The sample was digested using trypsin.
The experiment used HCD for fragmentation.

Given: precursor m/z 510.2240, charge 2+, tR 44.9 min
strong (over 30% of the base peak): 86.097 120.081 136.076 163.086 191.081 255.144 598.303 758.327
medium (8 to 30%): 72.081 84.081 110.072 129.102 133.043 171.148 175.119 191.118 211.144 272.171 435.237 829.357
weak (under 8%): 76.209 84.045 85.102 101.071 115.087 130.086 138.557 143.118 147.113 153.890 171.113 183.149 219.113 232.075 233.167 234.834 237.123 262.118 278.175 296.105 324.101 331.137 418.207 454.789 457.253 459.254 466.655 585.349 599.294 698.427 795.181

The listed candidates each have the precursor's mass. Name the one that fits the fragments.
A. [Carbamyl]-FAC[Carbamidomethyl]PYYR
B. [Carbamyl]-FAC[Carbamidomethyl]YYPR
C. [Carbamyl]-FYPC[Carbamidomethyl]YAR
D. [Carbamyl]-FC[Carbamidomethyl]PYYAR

Pick B, [Carbamyl]-FAC[Carbamidomethyl]YYPR. b and y ions with a match: 6 for A, 8 for B, 3 for C and 3 for D.

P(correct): 99%
Fragment ions: 175.12 y(1); 272.17 y(2); 435.24 y(3); 598.30 y(4); 758.33 y(5); 829.36 y(6); 191.08 b(1); 262.12 b(2); 255.14 y(2)-NH3; 418.21 y(3)-NH3; 163.09 a(1); 232.08 internal AC[Carbamidomethyl]; 296.11 internal C[Carbamidomethyl]Y-CO; 324.10 internal C[Carbamidomethyl]Y; 120.08 immonium F; 133.04 immonium C(cam); 136.08 immonium Y